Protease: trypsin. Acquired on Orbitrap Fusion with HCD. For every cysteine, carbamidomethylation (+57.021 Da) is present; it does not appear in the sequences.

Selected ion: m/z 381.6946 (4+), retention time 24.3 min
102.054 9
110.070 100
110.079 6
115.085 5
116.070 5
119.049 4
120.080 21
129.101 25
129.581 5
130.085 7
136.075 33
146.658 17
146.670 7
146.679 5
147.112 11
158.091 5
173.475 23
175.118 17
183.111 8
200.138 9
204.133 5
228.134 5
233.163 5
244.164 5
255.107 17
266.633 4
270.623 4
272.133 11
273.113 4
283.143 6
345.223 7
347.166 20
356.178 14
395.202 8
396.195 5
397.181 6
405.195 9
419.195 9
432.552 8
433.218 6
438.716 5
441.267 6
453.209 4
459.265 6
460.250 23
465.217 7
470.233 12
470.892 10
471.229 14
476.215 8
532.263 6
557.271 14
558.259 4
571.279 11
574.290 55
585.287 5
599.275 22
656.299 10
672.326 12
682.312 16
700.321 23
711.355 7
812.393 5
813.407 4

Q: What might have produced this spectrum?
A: IDRPTETHNIGRD
Reliability: almost certain

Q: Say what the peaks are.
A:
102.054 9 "immonium E"
110.070 100 "immonium H"
110.079 6 "n/a"
115.085 5 "n/a"
116.070 5 "n/a"
119.049 4 "n/a"
120.080 21 "n/a"
129.101 25 "n/a"
129.581 5 "n/a"
130.085 7 "n/a"
136.075 33 "n/a"
146.658 17 "n/a"
146.670 7 "n/a"
146.679 5 "n/a"
147.112 11 "n/a"
158.091 5 "n/a"
173.475 23 "n/a"
175.118 17 "n/a"
183.111 8 "n/a"
200.138 9 "n/a"
204.133 5 "n/a"
228.134 5 "n/a"
233.163 5 "n/a"
244.164 5 "n/a"
255.107 17 "n/a"
266.633 4 "n/a"
270.623 4 "n/a"
272.133 11 "y_2-H2O"
273.113 4 "n/a"
283.143 6 "n/a"
345.223 7 "n/a"
347.166 20 "y_3"
356.178 14 "y_6++"
395.202 8 "n/a"
396.195 5 "n/a"
397.181 6 "n/a"
405.195 9 "n/a"
419.195 9 "n/a"
432.552 8 "y_11+++"
433.218 6 "n/a"
438.716 5 "n/a"
441.267 6 "n/a"
453.209 4 "n/a"
459.265 6 "n/a"
460.250 23 "y_4"
465.217 7 "n/a"
470.233 12 "DRPT internal"
470.892 10 "y_12+++"
471.229 14 "y_8++"
476.215 8 "n/a"
532.263 6 "n/a"
557.271 14 "y_5-NH3"
558.259 4 "n/a"
571.279 11 "n/a"
574.290 55 "y_5"
585.287 5 "n/a"
599.275 22 "n/a"
656.299 10 "n/a"
672.326 12 "n/a"
682.312 16 "n/a"
700.321 23 "n/a"
711.355 7 "y_6"
812.393 5 "y_7"
813.407 4 "b_7"